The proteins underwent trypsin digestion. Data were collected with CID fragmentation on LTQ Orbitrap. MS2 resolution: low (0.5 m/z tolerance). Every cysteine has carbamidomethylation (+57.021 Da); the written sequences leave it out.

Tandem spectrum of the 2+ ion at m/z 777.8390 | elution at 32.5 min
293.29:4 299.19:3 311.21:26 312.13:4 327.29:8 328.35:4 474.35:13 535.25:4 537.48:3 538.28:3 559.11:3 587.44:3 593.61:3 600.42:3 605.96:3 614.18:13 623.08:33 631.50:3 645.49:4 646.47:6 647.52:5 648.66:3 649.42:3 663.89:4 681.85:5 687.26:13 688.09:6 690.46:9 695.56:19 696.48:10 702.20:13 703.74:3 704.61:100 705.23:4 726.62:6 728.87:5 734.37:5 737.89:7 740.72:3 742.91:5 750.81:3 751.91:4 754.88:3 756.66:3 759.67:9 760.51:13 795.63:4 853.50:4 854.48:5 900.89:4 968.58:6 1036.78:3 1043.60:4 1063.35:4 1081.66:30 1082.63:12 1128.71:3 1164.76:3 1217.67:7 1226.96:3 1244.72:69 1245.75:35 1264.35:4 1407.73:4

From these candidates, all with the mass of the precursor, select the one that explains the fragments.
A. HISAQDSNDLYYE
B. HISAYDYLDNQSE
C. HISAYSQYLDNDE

Candidate A, HISAQDSNDLYYE. Matched b and y ion counts: 13 for A, 5 for B and 5 for C.

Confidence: very high, 99%
Assignments:
- y(2)+, 311.21
- y(3)+, 474.35
- y(4)+, 587.44
- y(10)+, 1217.67
- b(5)+, 537.48
- b(8)+, 853.50
- b(9)+, 968.58
- b(10)+, 1081.66
- b(11)+, 1244.72
- b(11)++, 623.08
- b(12)+, 1407.73
- b(12)++, 704.61
- y(2)-H2O+, 293.29
- b(12)-H2O++, 695.56
- b(10)+ 13C, 1082.63
- b(11)+ 13C, 1245.75